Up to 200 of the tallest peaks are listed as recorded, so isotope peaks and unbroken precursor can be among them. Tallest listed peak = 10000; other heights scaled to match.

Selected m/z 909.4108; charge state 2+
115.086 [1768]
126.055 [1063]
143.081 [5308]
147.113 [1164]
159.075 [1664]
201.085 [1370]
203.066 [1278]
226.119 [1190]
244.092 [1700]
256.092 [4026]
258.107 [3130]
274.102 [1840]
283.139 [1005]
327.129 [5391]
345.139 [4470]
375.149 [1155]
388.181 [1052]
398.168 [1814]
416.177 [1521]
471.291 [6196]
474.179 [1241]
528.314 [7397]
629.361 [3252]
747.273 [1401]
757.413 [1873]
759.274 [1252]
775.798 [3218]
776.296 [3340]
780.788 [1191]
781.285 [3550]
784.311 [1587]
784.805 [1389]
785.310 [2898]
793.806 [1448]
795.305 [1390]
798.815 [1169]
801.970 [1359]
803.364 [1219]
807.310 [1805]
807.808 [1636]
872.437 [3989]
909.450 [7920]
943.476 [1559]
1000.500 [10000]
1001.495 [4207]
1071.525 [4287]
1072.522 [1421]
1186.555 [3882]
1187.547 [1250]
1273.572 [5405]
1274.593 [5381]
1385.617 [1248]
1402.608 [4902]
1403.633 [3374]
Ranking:
1. AADSAESDAGADQTGPQVK | very high, 99%
Modified residues: none
Formula: C72H116N22O33
Calculated monoisotopic mass: 1816.8075 Da
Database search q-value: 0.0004
Order not shown by the fragments: P16-V18
Matched peaks: a2 115.086, b2 143.081, y1 147.113, internal SA 159.075, internal AE 201.085, internal DS 203.066, internal PQ 226.119, internal DQ 244.092, internal ADS-18 256.092, b3 258.107, internal ADS 274.102, internal GPQ 283.139, b4-18 327.129, b4 345.139, internal SAES 375.149, a5 388.181, b5-18 398.168, b5 416.177, y4 471.291, y5 528.314, y6 629.361, b8 747.273, y7 757.413, y8 872.437, y9 943.476, y10 1000.500, y10 M+1 1001.495, y11 1071.525, y11 M+1 1072.522, y12 1186.555, y13 1273.572, y14-17 1385.617

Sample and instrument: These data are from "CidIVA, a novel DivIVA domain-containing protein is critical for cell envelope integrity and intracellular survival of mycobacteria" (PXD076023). Conditions of this sample: organism: Mycobacterium smegmatis; material: cell lysate immunoprecipitate; treatment: anti-FLAG pull-down; time: 12 h growth. The protease used was trypsin. Fragmentation was carried out by HCD, with orbitrap as the instrument.